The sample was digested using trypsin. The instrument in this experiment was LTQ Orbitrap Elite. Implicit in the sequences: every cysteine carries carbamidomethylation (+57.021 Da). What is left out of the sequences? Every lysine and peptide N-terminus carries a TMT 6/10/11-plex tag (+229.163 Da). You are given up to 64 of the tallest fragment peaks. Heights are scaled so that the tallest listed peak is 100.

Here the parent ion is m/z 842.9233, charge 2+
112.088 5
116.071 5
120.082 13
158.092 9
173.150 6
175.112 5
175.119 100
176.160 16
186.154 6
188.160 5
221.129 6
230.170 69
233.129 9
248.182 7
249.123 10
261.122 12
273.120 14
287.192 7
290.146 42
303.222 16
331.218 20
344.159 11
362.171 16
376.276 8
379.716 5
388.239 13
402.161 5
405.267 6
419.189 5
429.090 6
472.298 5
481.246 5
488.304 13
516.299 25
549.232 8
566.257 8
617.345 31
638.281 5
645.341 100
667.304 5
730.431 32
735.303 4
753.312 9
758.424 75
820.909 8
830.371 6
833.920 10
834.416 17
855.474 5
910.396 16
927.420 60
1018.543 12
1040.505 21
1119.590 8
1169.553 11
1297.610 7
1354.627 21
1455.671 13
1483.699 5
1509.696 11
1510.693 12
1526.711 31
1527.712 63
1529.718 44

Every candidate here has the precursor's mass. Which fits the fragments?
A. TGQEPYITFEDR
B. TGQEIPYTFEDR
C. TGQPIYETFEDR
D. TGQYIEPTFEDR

TGQEIPYTFEDR, choice B. In terms of matched b and y ions, the counts are 15 for A, 19 for B, 13 for C and 13 for D.

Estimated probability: 0.99
Fragment ions:
| m/z | ion |
|---|---|
| 175.119 | y1 |
| 290.146 | y2 |
| 419.189 | y3 |
| 566.257 | y4 |
| 667.304 | y5 |
| 830.371 | y6 |
| 927.420 | y7 |
| 1040.505 | y8 |
| 1169.553 | y9 |
| 1297.610 | y10 |
| 1354.627 | y11 |
| 331.218 | b1 |
| 388.239 | b2 |
| 516.299 | b3 |
| 645.341 | b4 |
| 758.424 | b5 |
| 855.474 | b6 |
| 1018.543 | b7 |
| 1119.590 | b8 |
| 158.092 | y1-NH3 |
| 273.120 | y2-NH3 |
| 402.161 | y3-NH3 |
| 549.232 | y4-NH3 |
| 910.396 | y7-NH3 |
| 303.222 | a1 |
| 488.304 | a3 |
| 617.345 | a4 |
| 730.431 | a5 |
| 833.920 | prec-H2O^2 |
| 834.416 | prec-NH3^2 |
| 221.129 | internal TF-CO |
| 233.129 | internal PY-CO |
| 249.123 | internal TF |
| 261.122 | internal PY |
| 344.159 | internal PYT-H2O |
| 362.171 | internal PYT |
| 638.281 | internal PYTFE |
| 753.312 | internal PYTFED |
| 112.088 | immonium R-NH3 |
| 120.082 | immonium F |
| 230.170 | tag ion |